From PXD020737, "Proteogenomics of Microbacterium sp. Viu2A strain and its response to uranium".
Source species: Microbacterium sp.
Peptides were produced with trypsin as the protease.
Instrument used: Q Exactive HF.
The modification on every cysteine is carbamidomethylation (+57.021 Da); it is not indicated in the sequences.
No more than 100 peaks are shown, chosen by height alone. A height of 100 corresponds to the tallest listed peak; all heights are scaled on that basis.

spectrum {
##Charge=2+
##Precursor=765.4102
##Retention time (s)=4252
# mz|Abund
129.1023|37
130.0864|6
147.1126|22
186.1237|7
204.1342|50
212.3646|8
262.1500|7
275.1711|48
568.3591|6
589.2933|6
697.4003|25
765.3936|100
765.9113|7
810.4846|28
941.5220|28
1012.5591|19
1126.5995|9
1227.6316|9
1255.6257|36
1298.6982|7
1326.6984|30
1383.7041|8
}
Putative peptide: RGQLIEIMANEAGK - firm, 99%
Formula: C64H112N20O21S; Calculated monoisotopic mass: 1528.8032 Da; Precursor mass error: +1.8 ppm; Matched intensity: 59%; Observed mass: 1528.806 Da
Marked peaks: y2 = 204.1342, y3 = 275.1711, y1-H2O = 129.1023, b8 = 941.5220, b7 = 810.4846, b6 = 697.4003, y1 = 147.1126, b9 = 1012.5591, b10 = 1126.5995, b13 = 1383.7041, y2-H2O = 186.1237, y6 = 589.2933, b5 = 568.3591, y1-NH3 = 130.0864